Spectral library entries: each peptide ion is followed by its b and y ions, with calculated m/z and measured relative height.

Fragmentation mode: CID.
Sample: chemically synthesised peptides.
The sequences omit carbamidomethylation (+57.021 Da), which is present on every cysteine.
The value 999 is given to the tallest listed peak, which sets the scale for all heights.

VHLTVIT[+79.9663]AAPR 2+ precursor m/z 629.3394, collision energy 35
237.1346[260] [b2]
272.1717[240] [y2]
332.2130[20] [b6++]
343.2088[80] [y3]
350.2187[200] [b3]
414.2459[120] [y4]
451.2664[70] [b4]
458.2386[10] [b8++]
493.7572[20] [b9++]
542.2836[30] [b10++]
550.3348[130] [b5]
579.8052[999] [y10++]
595.2599[60] [y5]
663.4188[60] [b6]
708.3440[120] [y6]
807.4124[60] [y7]
908.4601[180] [y8]
915.4700[30] [b8]
986.5071[200] [b9]
1021.5442[260] [y9]

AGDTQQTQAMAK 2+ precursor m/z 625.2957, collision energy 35
218.1499[357] [y2]
244.0928[143] [b3]
345.1405[285] [b4]
349.1904[357] [y3]
420.2275[428] [y4]
453.2291[143] [y8++]
473.1991[214] [b5]
503.7529[357] [y9++]
548.2861[285] [y5]
561.2664[357] [y10++]
589.7772[999] [y11++]
601.2576[357] [b6]
649.3338[571] [y6]
702.3053[143] [b7]
777.3923[714] [y7]
830.3639[143] [b8]
901.4010[214] [b9]
905.4509[500] [y8]
1006.4986[143] [y9]
1032.4415[571] [b10]
1103.4786[357] [b11]

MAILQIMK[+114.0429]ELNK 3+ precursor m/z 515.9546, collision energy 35
203.0849[90] [b2]
261.1557[60] [y2]
316.1689[40] [b3]
373.2138[40] [y5++]
374.2398[50] [y3]
429.2530[40] [b4]
438.7340[120] [y6++]
495.2761[60] [y7++]
503.2824[90] [y4]
557.3116[40] [b5]
559.3054[80] [y8++]
586.8120[30] [b9++]
615.8474[340] [y9++]
643.3540[20] [b10++]
670.3956[60] [b6]
672.3894[999] [y10++]
700.3754[40] [b11++]
707.9080[629] [y11++]
745.4203[60] [y5]
801.4362[20] [b7]
876.4608[40] [y6]
989.5448[20] [y7]

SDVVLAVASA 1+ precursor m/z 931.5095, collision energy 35
418.2296[10] [y5]
514.2871[30] [b5]
531.3137[30] [y6]
585.3243[220] [b6]
630.3821[20] [y7]
684.3926[549] [b7]
729.4505[30] [y8]
755.4298[929] [b8]
842.4618[999] [b9]
844.4775[20] [y9]